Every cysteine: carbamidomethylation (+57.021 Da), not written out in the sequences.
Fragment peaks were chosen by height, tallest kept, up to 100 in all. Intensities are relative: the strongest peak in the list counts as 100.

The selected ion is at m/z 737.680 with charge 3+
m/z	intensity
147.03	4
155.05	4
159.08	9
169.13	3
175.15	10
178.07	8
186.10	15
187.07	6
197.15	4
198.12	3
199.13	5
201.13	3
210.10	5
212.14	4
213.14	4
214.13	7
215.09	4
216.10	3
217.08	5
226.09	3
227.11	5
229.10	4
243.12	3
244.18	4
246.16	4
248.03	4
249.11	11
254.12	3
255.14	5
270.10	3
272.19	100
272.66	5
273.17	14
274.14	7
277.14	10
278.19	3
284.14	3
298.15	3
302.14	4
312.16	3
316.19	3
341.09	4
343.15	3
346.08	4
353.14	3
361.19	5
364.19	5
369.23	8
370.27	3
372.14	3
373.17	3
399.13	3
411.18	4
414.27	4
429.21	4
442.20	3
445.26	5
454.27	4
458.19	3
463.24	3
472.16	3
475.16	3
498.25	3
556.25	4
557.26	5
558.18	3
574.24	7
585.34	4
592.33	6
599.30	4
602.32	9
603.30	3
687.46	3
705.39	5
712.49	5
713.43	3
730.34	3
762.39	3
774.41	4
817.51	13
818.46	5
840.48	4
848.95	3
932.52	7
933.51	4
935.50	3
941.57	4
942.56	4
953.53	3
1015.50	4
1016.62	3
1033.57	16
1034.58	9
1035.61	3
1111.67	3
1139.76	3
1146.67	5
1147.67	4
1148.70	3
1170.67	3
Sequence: FESVELSCIITDSQTNDPR, 99%
Molecular formula: C92H147N25O36S | Calculated mass: 2210.0161 Da | Explained intensity: 43% | Specificity: one end was not made by the enzyme | Stretches of unproven order: F1-E2, S7-I9, T15-D17
Marked peaks:
y1	175.15
a2	249.11
y2	272.19
b2	277.14
b3	364.19
y3-H2O	369.23
b4-H2O	445.26
b4	463.24
b5	592.33
y5	602.32
y5 M+1	603.30
b6	705.39
y6	730.34
b7-H2O	774.41
y7	817.51
y7 M+1	818.46
y8	932.52
y8 M+1	933.51
y9	1033.57
y9 M+1	1034.58
y10	1146.67
y10 M+1	1147.67

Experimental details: Peptides were produced with trypsin as the protease. Fragmentation type: HCD. Fragment m/z values are accurate only to about 0.5.